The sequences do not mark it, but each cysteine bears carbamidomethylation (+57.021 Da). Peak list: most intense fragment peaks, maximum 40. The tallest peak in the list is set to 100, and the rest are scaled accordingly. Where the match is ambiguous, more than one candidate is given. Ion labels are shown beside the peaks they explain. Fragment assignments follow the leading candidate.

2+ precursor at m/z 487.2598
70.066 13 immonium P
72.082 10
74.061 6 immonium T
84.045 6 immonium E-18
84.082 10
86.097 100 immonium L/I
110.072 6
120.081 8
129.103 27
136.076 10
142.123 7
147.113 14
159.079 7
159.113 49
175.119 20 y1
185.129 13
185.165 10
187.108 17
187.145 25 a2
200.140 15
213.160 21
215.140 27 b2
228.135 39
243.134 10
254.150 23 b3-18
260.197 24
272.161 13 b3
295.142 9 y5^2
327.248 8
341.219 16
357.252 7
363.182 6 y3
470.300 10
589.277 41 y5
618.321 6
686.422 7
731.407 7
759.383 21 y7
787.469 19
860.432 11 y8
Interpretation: ITGLPEGMR
Certainty: near certain
Modifications: none
Calculated monoisotopic mass: 972.5063 Da
Precursor error: -1.2 ppm
Intensity explained: 46%
Cleavages seen: 6 of 8
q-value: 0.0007
Protein: Similar to arginine/serine-rich splicing factor 7 (Esi_0638_0002, D7G5E4)
Organism: Ectocarpus siliculosus
Precursor neutral mass: 972.505 Da
Order not shown by the fragments: P5-E6, G7-M8

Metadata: Species of origin: Ectocarpus siliculosus. Sample details: strain: Ec32; material: histones from isolated nuclei; extract: acid-extracted histones, SDS-PAGE gel band, protease digest. The proteins had been digested by trypsin. Instrument = Q Exactive HF-X; fragmentation = HCD.